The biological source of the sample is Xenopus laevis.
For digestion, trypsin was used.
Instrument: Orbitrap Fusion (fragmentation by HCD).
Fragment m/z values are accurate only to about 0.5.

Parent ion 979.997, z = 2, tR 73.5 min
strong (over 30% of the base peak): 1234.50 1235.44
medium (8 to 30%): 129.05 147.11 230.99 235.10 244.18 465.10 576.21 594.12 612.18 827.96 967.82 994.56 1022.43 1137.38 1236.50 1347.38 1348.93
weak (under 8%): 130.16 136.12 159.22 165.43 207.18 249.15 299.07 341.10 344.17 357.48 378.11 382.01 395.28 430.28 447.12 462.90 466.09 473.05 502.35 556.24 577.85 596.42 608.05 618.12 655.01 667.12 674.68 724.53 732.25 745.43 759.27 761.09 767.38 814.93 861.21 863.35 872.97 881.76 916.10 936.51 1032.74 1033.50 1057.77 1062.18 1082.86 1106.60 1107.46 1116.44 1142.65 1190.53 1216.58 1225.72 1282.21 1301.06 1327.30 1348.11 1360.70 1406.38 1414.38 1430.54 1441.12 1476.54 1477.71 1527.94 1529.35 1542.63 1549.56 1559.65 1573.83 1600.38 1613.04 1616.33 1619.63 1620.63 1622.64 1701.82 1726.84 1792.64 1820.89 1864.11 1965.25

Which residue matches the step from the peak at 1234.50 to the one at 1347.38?
Difference 112.88, in line with leucine or isoleucine (L/I) (residue mass 113.08).

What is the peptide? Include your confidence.
SFFTEIPDSPATLSYRK
Confidence in the match: 99%

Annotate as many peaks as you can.
129.05 is y1-H2O, 136.12 is immonium Y, 147.11 is y1, 207.18 is a2, 235.10 is b2, 382.01 is b3, 465.10 is b4-H2O, 594.12 is b5-H2O, 612.18 is b5, 767.38 is y6, 936.51 is y16++, 1022.43 is y9, 1137.38 is y10, 1216.58 is y11-H2O, 1234.50 is y11, 1235.44 is y11 iso1, 1347.38 is y12, 1559.65 is y14-H2O